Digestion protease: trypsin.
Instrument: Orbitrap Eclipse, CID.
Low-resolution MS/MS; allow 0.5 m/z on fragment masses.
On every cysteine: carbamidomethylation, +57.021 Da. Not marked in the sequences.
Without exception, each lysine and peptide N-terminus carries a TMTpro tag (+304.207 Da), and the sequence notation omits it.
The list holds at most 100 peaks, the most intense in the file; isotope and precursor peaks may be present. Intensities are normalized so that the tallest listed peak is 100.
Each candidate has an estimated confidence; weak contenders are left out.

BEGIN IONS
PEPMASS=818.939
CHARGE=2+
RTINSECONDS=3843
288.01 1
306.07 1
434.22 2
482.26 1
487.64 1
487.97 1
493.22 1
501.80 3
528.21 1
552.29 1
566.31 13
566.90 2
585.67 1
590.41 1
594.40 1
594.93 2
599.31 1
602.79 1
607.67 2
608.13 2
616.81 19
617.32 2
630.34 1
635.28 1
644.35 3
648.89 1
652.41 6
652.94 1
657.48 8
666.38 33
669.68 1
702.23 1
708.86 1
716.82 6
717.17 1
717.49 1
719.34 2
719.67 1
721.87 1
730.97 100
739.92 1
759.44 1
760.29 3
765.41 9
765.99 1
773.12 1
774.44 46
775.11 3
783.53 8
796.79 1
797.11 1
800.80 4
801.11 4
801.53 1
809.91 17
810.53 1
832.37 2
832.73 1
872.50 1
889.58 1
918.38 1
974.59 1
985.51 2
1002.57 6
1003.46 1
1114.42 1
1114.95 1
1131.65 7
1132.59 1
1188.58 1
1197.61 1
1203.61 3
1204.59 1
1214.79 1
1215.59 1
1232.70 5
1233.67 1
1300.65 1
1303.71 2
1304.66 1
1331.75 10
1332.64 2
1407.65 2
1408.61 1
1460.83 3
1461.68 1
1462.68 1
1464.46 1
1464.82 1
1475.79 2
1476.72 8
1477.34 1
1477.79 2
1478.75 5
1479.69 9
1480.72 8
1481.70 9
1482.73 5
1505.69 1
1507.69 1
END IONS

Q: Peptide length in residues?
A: The peptide has 12 residues.

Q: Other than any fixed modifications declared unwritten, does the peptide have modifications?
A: None to report.

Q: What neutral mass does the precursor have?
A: 1635.863 Da. Working: subtract the proton mass 1.00728 from the m/z, then multiply by 2.

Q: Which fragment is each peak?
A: 434.22 [b1] | 501.80 [b6++] | 566.31 [b7++] | 616.81 [b8++] | 617.32 [y6-H2O] | 657.48 [b9-H2O++] | 666.38 [b9++] | 719.34 [b3] | 730.97 [b10++] | 765.41 [b11-H2O++] | 774.44 [b11++] | 809.91 [p-H2O++] | 985.51 [b6-NH3] | 1002.57 [b6] | 1003.46 [b6 13C] | 1131.65 [b7] | 1132.59 [b7 13C] | 1203.61 [y11] | 1204.59 [y11 13C] | 1232.70 [b8] | 1233.67 [b8 13C] | 1303.71 [a9] | 1331.75 [b9] | 1332.64 [b9 13C] | 1460.83 [b10] | 1461.68 [b10 13C]

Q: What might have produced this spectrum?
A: ERELGIETVESA (99%)

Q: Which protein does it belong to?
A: Large ribosomal subunit protein uL29 (rpmC, A0A291QDN4), residues 63 to 74.

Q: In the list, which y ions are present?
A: y11.

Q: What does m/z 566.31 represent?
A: Ion b7++ is the peak at m/z 566.31: the first 7 residues (ERELGIE), charge 2+.

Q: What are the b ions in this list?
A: b1, b3, b6, b7, b8, b9, b10 and b11.